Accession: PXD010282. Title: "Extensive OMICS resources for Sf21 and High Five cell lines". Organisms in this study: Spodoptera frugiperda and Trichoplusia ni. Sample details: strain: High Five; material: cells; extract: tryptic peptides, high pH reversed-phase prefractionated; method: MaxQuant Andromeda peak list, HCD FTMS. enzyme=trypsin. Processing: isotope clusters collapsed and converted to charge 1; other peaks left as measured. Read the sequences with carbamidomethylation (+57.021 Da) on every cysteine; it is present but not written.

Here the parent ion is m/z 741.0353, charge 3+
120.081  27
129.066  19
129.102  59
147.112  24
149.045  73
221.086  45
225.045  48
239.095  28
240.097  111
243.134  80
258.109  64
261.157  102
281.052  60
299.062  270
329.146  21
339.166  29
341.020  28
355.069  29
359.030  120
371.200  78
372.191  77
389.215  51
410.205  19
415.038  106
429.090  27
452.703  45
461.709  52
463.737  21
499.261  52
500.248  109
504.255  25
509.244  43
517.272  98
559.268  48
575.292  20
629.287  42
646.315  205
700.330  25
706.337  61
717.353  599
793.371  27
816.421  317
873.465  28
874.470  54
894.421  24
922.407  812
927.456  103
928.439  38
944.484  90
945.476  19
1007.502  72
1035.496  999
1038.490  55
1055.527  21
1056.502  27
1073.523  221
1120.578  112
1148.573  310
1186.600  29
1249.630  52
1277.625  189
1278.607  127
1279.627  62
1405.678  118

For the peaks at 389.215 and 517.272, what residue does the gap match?
For a gap of 128.057, the match is glutamine (Q), with residue mass 128.059.

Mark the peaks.
y1 +K = 147.112; y2 +N = 261.157; y3 +Q = 389.215; y4 +Q = 517.272; y5 +E = 646.315; y6 +A = 717.353; y7 +V = 816.421; y8 +Q = 944.484; y9 +E = 1073.523; y10 +L = 1186.600; b4 = 559.268; b5 +F = 706.337; b6 +S = 793.371; b7 +E = 922.407; b7²⁺ = 461.709; b8 +L = 1035.496; b9 +L = 1148.573; b10 +E = 1277.625; b11 +Q = 1405.678; y1-H2O = 129.102; y3-NH3 = 372.191; y4-H2O = 499.261; y4-NH3 = 500.248; y5-NH3 = 629.287; y6-NH3 = 700.330; y8-NH3 = 927.456; y8-H2O²⁺ = 463.737; y9-H2O = 1055.527; y9-NH3 = 1056.502; b7-H2O²⁺ = 452.703; b8-H2O²⁺ = 509.244; a8 = 1007.502; a9 = 1120.578; a10 = 1249.630; int(EQ-H2O) = 240.097; int(EL) = 243.134; int(EQ) = 258.109; int(AEQ) = 329.146; immonium F = 120.081

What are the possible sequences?
LRCEFSELLEQVAEQQNK - confident, 99%

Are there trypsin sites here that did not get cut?
Yes, 1: after R2.

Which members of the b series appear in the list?
b4, b5, b6, b7, b8, b9, b10 and b11.

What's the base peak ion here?
Ion b8 is the peak at m/z 1035.496: the first 8 residues (LRCEFSEL), charge 1+.